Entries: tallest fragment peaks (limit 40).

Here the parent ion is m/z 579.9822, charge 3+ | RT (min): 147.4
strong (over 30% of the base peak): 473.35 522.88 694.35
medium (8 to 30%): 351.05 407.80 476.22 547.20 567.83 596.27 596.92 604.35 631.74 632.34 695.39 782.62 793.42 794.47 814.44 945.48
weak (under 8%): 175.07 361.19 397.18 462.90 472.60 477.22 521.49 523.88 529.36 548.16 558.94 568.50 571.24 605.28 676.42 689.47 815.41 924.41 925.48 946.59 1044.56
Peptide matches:
- (+304.21)-EGLPLMVFAN(+0.98)WR, probability 0.98
Formula: C75[13C]7H125N17[15N]2O20S | Mass error: +0.2 ppm | Share of listed intensity explained: 88% | Backbone bonds with an ion: 8 of 11 | From protein: Acetyl-CoA carboxylase 1 (ACACA, Q13085) | Taxon: Homo sapiens | Residues whose order the peaks leave open: E1-L3, P4-L5
Fragment annotation: 175.07 y1, 361.19 y2, 397.18 y6^2, 407.80 b5^2, 462.90 y7^2, 473.35 b6^2, 476.22 y3, 477.22 y3 13C, 522.88 b7^2, 547.20 y4, 548.16 y4 13C, 567.83 y9^2, 596.27 b8^2, 604.35 b3, 605.28 b3 13C, 631.74 b9^2, 689.47 b10^2, 694.35 y5, 695.39 y5 13C, 782.62 b11^2, 793.42 y6, 794.47 y6 13C, 814.44 b5, 815.41 b5 13C, 924.41 y7, 925.48 y7 13C, 945.48 b6, 946.59 b6 13C, 1044.56 b7

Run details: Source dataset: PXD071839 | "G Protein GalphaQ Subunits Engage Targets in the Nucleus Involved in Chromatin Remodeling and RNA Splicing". The biological source of the sample is Homo sapiens. Proximity labeling screen to identify signaling partners of the G protein alpha subunit Galphaq in HEK293A cells using TurboID fused to wild-type or constitutively active (Q209L) Galphaq, with a plasma membrane-targeted TurboID-CaaX as a non-specific control, each in triplicate. Biotinylated proteins were captured by streptavidin and quantified by TMT10plex multiplexed LC-MS/MS. Recorded for this sample: strain: HEK293A; material: cells; extract: streptavidin pulldown of biotinylated proteins; multiplexed conditions: Galphaq(Q209L)-TurboID, Galphaq(wild type)-TurboID, TurboID-CaaX control. Digestion was done with trypsin. The peptide ions were fragmented by CID; the mass spectrometer was Orbitrap Fusion. The fragment scans are low resolution (about ±0.5 m/z).